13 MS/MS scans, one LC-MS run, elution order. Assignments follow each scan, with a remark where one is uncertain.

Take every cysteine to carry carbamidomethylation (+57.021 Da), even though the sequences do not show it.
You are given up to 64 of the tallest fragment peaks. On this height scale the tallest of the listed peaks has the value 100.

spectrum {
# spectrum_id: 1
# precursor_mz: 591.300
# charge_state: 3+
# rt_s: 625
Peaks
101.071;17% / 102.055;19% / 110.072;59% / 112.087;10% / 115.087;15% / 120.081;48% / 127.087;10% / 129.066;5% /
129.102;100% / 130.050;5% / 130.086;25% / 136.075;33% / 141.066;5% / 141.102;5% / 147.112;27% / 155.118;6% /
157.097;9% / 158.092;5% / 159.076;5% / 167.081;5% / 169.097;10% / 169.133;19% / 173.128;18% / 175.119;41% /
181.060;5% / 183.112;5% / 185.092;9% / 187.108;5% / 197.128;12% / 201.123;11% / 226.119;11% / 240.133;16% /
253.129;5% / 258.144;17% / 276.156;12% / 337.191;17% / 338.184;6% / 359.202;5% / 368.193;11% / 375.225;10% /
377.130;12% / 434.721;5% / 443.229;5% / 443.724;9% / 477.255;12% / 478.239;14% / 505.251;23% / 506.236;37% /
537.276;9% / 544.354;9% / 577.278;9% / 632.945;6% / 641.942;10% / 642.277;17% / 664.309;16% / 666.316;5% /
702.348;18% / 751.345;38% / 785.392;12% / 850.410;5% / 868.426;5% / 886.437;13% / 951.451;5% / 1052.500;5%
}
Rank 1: QGTVHPVTTVSSSDVEK via the M+1 peak (very likely)
Fragment matches: a1+ (101.071); imm. E (102.055); imm. H (110.072); y1-H2O+ (129.102); y1-NH3+ (130.086); y1+ (147.112); a2+ (158.092); b5-H2O++ (253.129); y2-H2O+ (258.144); y2+ (276.156); b4-H2O+ (368.193); y3+ (375.225); internal-SSSD (377.130); b5-H2O+ (505.251); b5-NH3+ (506.236); y5+ (577.278); y6+ (664.309); b7-NH3+ (702.348); y7+ (751.345); y8+ (850.410); y9+ (951.451); y10+ (1052.500)

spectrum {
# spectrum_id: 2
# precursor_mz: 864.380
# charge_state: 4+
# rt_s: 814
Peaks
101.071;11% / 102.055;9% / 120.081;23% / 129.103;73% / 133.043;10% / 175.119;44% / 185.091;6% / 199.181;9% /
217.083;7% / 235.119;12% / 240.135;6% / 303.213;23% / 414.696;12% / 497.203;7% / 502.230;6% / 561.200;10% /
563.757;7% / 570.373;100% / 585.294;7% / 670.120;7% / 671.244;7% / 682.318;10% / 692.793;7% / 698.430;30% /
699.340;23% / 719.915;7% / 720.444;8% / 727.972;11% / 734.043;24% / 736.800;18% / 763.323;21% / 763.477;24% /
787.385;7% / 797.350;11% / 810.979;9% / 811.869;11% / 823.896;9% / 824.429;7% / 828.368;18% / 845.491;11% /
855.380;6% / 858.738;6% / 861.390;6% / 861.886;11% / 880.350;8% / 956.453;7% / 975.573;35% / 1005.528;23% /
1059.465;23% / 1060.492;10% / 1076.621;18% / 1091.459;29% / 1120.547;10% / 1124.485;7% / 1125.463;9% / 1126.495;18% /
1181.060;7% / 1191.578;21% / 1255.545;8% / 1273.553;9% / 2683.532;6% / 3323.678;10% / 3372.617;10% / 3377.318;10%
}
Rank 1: KQEAQNEQTSEPSNM(+15.99)DGNSGDADCFQPAVKR (very likely)
Fragment matches: imm. Q (101.071); imm. E (102.055); b2-H2O++ (120.081); imm. C(cam) (133.043); y1+ (175.119); b3-NH3++ (185.091); b2-NH3+ (240.135); y2+ (303.213); b7++ (414.696); b10-H2O++ (563.757); y5+ (570.373); b5+ (585.294); y12++ (682.318); y6+ (698.430); b6+ (699.340); y20+++ (727.972); b7+ (828.368); y7+ (845.491); b8+ (956.453); y8+ (1005.528); y20-CH4SO++ (1059.465); y20++ (1091.459); y9+ (1120.547); b10-H2O+ (1126.495); y10+ (1191.578); b11-H2O+ (1255.545); b11+ (1273.553)

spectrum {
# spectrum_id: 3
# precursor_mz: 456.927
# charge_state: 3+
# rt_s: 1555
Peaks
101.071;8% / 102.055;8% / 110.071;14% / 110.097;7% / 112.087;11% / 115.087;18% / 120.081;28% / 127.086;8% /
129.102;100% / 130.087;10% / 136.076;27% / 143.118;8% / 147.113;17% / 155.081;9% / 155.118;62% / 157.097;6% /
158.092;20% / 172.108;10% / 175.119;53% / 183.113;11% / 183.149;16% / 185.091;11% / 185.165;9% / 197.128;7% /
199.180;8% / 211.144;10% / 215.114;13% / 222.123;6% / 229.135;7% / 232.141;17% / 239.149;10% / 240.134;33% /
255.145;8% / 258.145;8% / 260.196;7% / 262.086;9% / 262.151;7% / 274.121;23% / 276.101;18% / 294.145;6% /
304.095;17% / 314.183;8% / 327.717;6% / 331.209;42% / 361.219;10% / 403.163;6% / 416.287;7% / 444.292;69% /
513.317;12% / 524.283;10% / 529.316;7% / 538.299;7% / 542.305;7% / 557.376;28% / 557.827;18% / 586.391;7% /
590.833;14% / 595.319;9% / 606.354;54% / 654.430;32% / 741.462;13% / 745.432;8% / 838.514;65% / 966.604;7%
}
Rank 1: (+43.01)-VMEKPSPLLVGR (near certain)
Fragment matches: imm. E (102.055); imm. R-NH3 (112.087); a1+ (115.087); y1-NH3+ (158.092); y1+ (175.119); y2-NH3+ (215.114); y2+ (232.141); b2+ (274.121); y3-NH3+ (314.183); y6++ (327.717); y3+ (331.209); b3+ (403.163); y4+ (444.292); y5+ (557.376); y6+ (654.430); y7+ (741.462); y8+ (838.514); y9+ (966.604)

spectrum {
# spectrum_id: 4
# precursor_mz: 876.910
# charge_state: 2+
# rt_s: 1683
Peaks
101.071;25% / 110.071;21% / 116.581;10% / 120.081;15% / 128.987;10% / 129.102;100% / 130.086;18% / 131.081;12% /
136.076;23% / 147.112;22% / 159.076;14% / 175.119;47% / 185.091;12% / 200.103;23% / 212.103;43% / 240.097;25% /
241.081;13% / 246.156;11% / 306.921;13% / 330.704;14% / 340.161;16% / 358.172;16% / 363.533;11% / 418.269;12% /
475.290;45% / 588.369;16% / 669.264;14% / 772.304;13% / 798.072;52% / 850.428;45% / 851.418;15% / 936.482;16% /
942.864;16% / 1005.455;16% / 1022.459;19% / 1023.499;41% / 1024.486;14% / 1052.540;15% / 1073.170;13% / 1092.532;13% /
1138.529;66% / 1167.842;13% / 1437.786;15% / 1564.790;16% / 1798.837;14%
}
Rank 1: ASAQQEN(+0.98)SSTCIGSAIK (very likely)
Fragment matches: imm. Q (101.071); y1-H2O+ (129.102); y1-NH3+ (130.086); a2+ (131.081); y1+ (147.112); b2+ (159.076); b3-H2O+ (212.103); b4-H2O+ (340.161); b4+ (358.172); y4+ (418.269); y5+ (475.290); y6+ (588.369); y9+ (936.482); y10+ (1023.499); y11+ (1138.529)

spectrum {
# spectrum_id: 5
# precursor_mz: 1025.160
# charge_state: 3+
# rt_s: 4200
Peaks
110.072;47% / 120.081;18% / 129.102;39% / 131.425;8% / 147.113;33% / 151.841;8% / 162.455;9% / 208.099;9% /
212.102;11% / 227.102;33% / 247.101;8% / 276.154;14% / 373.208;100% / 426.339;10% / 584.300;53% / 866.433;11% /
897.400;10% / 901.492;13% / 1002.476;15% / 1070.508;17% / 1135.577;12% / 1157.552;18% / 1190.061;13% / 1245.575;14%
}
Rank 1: RPFAVTTQSFGSNAEGQHSGFGPQPNPEK via the M+1 peak (likely)
Fragment matches: imm. H (110.072); imm. F (120.081); y1-H2O+ (129.102); y1+ (147.113); internal-PN (212.102); internal-PE (227.102); y2+ (276.154); y3+ (373.208); y5+ (584.300); y8+ (866.433); y17++ (897.400); b8+ (901.492); y10+ (1070.508); b10+ (1135.577); y11+ (1157.552)

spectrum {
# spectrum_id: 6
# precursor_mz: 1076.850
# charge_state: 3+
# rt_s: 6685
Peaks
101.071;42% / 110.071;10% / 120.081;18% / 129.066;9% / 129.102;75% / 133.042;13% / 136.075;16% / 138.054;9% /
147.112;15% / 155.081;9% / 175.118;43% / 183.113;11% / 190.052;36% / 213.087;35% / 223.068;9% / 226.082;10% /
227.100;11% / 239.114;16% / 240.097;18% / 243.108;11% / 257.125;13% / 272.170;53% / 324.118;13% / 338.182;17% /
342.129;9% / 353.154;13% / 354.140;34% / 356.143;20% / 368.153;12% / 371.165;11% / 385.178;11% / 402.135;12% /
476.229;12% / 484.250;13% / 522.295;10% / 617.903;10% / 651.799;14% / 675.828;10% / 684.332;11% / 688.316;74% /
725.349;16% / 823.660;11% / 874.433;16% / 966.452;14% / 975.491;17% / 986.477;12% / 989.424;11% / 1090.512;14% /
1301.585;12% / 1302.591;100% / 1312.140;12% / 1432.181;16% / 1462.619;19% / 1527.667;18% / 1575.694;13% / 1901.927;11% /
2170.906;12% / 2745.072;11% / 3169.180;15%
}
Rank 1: QNQLKDQQQQQVVSLCPDDTECLTVPR via the M+1 peak (likely)
Fragment matches: a1+ (101.071); imm. C(cam) (133.042); y1+ (175.118); internal-PD (213.087); b2-NH3+ (226.082); b2+ (243.108); internal-QQ (257.125); y2+ (272.170); b3-H2O+ (353.154); b3-NH3+ (354.140); b3+ (371.165); internal-QQQ (385.178); b4+ (484.250); y11++ (651.799); b11++ (684.332); b12-NH3++ (725.349); y7+ (874.433); b8-NH3+ (966.452); y8+ (975.491); y9+ (1090.512); y11+ (1302.591); y12+ (1462.619); y13+ (1575.694)

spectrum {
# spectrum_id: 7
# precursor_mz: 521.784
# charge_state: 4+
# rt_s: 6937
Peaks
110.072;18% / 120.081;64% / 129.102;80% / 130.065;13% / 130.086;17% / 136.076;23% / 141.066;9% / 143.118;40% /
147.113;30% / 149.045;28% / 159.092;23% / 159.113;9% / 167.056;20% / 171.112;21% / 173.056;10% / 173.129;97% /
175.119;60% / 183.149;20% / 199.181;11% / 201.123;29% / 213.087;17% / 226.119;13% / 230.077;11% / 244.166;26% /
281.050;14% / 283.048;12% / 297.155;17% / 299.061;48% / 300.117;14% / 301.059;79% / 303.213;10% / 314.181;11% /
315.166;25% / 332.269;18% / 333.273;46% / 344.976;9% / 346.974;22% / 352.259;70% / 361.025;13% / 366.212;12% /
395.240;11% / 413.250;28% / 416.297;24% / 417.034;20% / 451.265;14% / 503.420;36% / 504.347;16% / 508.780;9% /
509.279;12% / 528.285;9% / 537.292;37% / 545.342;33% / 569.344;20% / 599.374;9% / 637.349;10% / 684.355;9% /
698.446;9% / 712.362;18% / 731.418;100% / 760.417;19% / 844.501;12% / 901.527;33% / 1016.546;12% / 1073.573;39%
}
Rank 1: ANKVPDSVSLGN(+0.98)GIWELKR (near certain)
Fragment matches: imm. W (159.092); y1+ (175.119); internal-GN(+0.98)G (230.077); b3-NH3+ (297.155); internal-PDS (300.117); y2+ (303.213); b3+ (314.181); y5++ (366.212); b4-H2O+ (395.240); b4+ (413.250); y3+ (416.297); y7++ (451.265); y8++ (508.780); y9-H2O++ (528.285); y9++ (537.292); y4+ (545.342); y11++ (637.349); b7+ (712.362); y5+ (731.418); y6+ (844.501); y7+ (901.527); y8+ (1016.546); y9+ (1073.573)

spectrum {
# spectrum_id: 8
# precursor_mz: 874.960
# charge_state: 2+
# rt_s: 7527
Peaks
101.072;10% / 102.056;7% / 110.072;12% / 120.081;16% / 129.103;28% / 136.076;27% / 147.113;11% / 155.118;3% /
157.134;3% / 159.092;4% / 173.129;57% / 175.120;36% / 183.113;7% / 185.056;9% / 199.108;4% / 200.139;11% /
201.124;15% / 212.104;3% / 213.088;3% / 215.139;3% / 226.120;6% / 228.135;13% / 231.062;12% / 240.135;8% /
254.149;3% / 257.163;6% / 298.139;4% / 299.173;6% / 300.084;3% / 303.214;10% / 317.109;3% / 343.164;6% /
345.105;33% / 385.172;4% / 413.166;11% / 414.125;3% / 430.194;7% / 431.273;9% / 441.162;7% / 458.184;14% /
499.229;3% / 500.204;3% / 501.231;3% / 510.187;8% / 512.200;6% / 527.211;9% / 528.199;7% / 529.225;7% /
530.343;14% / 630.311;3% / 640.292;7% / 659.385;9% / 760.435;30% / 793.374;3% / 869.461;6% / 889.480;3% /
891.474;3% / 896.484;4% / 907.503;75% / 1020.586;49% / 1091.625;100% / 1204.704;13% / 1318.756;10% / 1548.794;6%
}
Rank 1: SIN(+0.98)DNIAIFTEVQKR (toss-up); SINDN(+0.98)IAIFTEVQKR (toss-up)
Localization is not certain.
Fragment matches for the first candidate: imm. Q (101.072); imm. E (102.056); imm. F (120.081); a2+ (173.129); y1+ (175.120); b2-H2O+ (183.113); internal-NI-CO (200.139); b2+ (201.124); internal-NI (228.135); internal-N(+0.98)D (231.062); internal-QK (257.163); b3-H2O+ (298.139); internal-NIA (299.173); y2+ (303.214); internal-DNI (343.164); internal-N(+0.98)DN (345.105); b4-H2O+ (413.166); y3+ (431.273); b5-H2O+ (527.211); b5-NH3+ (528.199); y4+ (530.343); b6-H2O+ (640.292); y5+ (659.385); y6+ (760.435); y7+ (907.503); y8+ (1020.586); y9+ (1091.625); y10+ (1204.704); y11+ (1318.756); y13+ (1548.794)

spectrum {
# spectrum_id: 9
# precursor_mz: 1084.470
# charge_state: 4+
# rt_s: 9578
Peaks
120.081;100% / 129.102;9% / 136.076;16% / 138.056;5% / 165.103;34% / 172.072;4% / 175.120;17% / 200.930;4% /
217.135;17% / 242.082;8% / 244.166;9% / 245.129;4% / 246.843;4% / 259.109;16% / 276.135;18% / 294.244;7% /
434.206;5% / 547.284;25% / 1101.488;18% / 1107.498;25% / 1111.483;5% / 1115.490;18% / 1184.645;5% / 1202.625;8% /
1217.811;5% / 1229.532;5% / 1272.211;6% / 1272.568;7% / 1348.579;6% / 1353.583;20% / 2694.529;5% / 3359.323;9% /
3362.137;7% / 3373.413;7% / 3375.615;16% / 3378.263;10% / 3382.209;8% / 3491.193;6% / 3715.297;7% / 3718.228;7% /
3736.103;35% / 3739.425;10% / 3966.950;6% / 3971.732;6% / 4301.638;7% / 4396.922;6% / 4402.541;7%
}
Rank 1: FQPFESYDSRPCLPEHN(+0.98)PYRPSYSYDYEFDLGSDR (likely); FQPFESYDSRPCLPEHNPYRPSYSYDYEFDLGSDR via the M+1 peak (long shot)
The extra dalton could be deamidation or an isotope peak.
Fragment matches for the first candidate: imm. F (120.081); imm. Y (136.076); y1+ (175.120); internal-PF-CO (217.135); internal-PF (245.129); b2-NH3+ (259.109); b2+ (276.135); y5+ (547.284); y9+ (1101.488); y18++ (1115.490); y30+++ (1229.532)

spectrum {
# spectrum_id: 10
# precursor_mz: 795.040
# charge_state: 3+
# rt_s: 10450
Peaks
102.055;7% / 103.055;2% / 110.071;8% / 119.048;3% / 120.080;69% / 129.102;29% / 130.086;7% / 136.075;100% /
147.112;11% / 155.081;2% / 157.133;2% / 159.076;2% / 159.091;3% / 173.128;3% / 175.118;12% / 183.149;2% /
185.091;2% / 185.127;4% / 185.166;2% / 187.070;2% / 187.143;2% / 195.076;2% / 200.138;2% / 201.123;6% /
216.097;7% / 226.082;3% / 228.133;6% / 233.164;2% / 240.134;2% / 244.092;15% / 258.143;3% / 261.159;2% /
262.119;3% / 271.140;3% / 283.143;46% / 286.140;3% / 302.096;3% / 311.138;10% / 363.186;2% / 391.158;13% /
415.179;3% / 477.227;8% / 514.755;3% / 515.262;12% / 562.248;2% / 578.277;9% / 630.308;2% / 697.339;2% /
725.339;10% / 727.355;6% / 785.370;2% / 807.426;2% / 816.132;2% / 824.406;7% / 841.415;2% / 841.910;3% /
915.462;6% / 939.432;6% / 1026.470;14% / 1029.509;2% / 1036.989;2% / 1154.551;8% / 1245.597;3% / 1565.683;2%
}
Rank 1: YFN(+0.98)EFLDGELKSDVFTNSEK (very likely); YFNEFLDGELKSDVFTNSEK via the M+1 peak (long shot)
The extra dalton could be deamidation or an isotope peak.
Fragment matches for the first candidate: imm. E (102.055); imm. F (120.080); y1-H2O+ (129.102); y1-NH3+ (130.086); imm. Y (136.075); y1+ (147.112); internal-GE-CO (159.076); internal-GE (187.070); internal-TN (216.097); internal-FL-CO (233.164); y2-H2O+ (258.143); internal-FL (261.159); a2+ (283.143); internal-LDG (286.140); internal-DGE (302.096); b2+ (311.138); y3+ (363.186); internal-LDGE (415.179); y4+ (477.227); y5+ (578.277); y6+ (725.339); y13++ (727.355); y7+ (824.406); y15++ (841.415); y15++ 13C (841.910); y8+ (939.432); y9+ (1026.470); y18++ (1036.989); y10+ (1154.551)

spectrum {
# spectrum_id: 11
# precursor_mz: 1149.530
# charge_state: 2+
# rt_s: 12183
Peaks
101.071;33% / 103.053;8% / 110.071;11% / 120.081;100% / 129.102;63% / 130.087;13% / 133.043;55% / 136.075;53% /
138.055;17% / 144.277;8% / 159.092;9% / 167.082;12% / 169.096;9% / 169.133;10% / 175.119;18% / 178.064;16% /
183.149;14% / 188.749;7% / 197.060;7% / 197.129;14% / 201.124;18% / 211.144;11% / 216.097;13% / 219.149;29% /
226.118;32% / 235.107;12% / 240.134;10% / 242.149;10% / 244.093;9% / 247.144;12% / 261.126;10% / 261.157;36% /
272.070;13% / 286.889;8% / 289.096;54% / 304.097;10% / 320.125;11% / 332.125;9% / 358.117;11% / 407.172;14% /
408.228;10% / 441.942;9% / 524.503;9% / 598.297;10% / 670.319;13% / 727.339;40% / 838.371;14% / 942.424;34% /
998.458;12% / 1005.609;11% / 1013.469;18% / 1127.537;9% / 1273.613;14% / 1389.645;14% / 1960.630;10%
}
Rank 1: FVCQSSSIDFLASQGFDFNK via the M+1 peak (very likely)
Fragment matches: imm. Q (101.071); imm. F (120.081); y1-H2O+ (129.102); y1-NH3+ (130.087); imm. C(cam) (133.043); a2+ (219.149); b2+ (247.144); y2+ (261.157); internal-GFD (320.125); b3+ (407.172); y3+ (408.228); y5+ (670.319); y6+ (727.339); y7-NH3+ (838.371); y8+ (942.424); y9+ (1013.469); y11+ (1273.613)

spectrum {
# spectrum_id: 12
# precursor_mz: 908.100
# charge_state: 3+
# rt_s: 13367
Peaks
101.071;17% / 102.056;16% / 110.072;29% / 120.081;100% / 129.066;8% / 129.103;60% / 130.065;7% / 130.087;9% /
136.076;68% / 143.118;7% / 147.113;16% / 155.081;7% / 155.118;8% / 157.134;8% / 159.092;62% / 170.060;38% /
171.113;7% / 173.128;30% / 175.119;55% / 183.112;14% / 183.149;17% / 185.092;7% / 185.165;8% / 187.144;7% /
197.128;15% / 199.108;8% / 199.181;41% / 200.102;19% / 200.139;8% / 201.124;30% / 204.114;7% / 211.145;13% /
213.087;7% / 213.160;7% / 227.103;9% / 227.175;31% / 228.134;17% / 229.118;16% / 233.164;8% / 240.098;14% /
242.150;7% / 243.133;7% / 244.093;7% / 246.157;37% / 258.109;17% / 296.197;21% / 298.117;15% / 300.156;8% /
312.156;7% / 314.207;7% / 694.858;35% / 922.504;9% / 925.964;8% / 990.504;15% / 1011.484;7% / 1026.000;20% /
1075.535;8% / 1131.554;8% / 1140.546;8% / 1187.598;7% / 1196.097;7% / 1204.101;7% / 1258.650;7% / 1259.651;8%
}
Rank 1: WQQEVAETVFDTINAETDRLEAR via the M+1 peak (toss-up); WQQ(+0.98)EVAETVFDTINAETDRLEAR (long shot); WQ(+0.98)QEVAETVFDTINAETDRLEAR (long shot)
Fragment matches for the first candidate: imm. Q (101.071); imm. E (102.056); imm. F (120.081); imm. W (159.092); y1+ (175.119); y2+ (246.157); b2-NH3+ (298.117); internal-EVA (300.156); y12++ (694.858); y16++ (925.964); y17++ (990.504); y18++ (1026.000); y19++ (1075.535); y20-NH3++ (1131.554); y21++ (1204.101)

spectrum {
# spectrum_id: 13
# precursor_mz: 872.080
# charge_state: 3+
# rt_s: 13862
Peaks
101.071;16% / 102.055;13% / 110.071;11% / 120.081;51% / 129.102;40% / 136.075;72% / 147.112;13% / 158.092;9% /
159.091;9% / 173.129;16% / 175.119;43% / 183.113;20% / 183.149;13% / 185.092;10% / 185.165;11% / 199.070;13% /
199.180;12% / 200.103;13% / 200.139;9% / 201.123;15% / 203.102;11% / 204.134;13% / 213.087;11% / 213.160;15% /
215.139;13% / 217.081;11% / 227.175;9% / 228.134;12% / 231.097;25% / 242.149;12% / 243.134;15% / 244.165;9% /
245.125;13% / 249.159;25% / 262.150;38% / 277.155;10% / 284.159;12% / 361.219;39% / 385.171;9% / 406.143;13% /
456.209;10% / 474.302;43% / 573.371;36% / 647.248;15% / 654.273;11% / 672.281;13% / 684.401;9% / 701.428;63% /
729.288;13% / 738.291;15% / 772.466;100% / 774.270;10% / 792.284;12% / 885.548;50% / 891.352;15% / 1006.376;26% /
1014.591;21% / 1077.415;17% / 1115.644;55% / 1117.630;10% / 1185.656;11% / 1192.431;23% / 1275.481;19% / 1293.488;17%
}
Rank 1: (+42.01)-CYVDMSTVDADTVTELAQVIVSR (very likely)
Fragment matches: imm. Q (101.071); imm. E (102.055); imm. Y (136.075); y1-NH3+ (158.092); internal-TV-CO (173.129); y1+ (175.119); internal-TV-H2O (183.113); internal-VI-CO (185.165); internal-DT-H2O (199.070); internal-AQ (200.103); internal-QV-CO (200.139); internal-TV (201.123); internal-TE-CO (203.102); internal-TE-H2O (213.087); internal-VI (213.160); internal-EL-CO (215.139); internal-DT (217.081); internal-QV (228.134); internal-TE (231.097); internal-EL (243.134); y2-NH3+ (245.125); y2+ (262.150); y3+ (361.219); y4+ (474.302); y5+ (573.371); y6-NH3+ (684.401); y6+ (701.428); y7+ (772.466); y8+ (885.548); y9+ (1014.591); y10+ (1115.644)

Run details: The material is from Homo sapiens. The sample: strain: HUVEC (primary human umbilical vein endothelial cells); material: endothelial cells; treatment: interleukin 1-beta; extract: nuclear protein fraction; method: label-free DDA, Q Exactive. Peptides were generated by digestion with trypsin. Fragmentation technique: HCD.